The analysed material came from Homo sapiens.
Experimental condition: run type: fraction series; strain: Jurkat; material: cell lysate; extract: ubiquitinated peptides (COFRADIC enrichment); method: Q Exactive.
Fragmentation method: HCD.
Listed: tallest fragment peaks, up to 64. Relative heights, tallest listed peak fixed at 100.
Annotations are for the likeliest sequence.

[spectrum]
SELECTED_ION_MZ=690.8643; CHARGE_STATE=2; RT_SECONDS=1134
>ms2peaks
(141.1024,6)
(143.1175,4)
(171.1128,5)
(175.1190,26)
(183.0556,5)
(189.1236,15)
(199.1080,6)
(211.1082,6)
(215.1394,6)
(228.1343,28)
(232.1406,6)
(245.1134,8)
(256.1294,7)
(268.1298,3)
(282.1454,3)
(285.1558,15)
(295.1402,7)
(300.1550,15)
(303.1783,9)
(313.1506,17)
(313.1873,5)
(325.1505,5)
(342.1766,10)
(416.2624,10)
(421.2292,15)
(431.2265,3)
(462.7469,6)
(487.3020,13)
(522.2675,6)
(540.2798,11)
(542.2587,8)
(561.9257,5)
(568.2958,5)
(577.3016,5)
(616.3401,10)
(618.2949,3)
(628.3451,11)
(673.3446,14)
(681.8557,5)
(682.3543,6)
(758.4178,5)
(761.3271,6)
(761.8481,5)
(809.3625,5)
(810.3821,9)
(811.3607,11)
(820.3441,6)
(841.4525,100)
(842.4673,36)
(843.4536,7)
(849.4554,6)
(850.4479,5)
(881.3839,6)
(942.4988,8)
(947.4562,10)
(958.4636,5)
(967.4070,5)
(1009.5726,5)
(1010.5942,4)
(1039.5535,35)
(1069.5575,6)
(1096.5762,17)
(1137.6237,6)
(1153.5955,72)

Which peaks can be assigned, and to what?
175.1190: y1 +R | 303.1783: y2 +Q | 416.2624: y3 +I | 487.3020: y4 +A | 616.3401: y5 +E | 841.4525: y7 +PQ | 421.2292: y7^2 | 942.4988: y8 +T | 1039.5535: y9 +P | 1096.5762: y10 +G | 1153.5955: y11 +G | 577.3016: y11^2 | 228.1343: b2 +(+42.01)-GK | 285.1558: b3 +G | 342.1766: b4 +G | 540.2798: b6 +PT | 462.7469: y8-H2O^2 | 568.2958: y11-H2O^2 | 211.1082: b2-NH3 | 268.1298: b3-NH3 | 325.1505: b4-NH3 | 522.2675: b6-H2O | 947.4562: b10-H2O | 681.8557: precursor-H2O^2 | 682.3543: precursor-NH3^2 | 171.1128: PT-CO internal | 199.1080: PT internal | 256.1294: GPT internal | 313.1506: GGPT internal | 313.1873: AIQ internal

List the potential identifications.
(+42.01)-GKGGPTPQEAIQR
Certainty: near certain

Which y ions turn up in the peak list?
y1, y2, y3, y4, y5, y7, y8, y9, y10 and y11.